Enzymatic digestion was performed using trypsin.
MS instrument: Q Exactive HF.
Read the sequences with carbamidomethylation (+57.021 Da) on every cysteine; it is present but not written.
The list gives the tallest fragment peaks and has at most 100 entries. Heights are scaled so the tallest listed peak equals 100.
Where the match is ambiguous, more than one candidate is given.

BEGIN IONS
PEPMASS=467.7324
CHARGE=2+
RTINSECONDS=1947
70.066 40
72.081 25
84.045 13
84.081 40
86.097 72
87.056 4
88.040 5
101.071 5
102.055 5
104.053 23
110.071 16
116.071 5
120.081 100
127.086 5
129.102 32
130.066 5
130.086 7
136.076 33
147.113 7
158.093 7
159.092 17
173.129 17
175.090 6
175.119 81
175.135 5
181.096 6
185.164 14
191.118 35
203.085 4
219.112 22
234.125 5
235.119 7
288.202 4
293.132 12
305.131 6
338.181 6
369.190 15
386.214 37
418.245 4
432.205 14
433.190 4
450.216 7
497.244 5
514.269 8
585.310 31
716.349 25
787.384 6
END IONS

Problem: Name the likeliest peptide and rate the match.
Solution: FAMAQPNR
Match probability: 99%

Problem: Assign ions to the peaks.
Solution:
70.066 → Imm-P
84.045 → Imm-Q-17
87.056 → Imm-N
101.071 → Imm-Q
104.053 → Imm-M
120.081 → Imm-F
158.093 → y1-17
175.090 → int(AM-28)
175.119 → y1
191.118 → a2
203.085 → int(AM)
219.112 → b2
369.190 → y3-17
386.214 → y3
497.244 → y4-17
514.269 → y4
585.310 → y5
716.349 → y6
787.384 → y7

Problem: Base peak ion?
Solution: The ion observed at m/z 120.081 is Imm-F. It represents the immonium ion of phenylalanine.

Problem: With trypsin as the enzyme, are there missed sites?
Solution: No missed cleavages.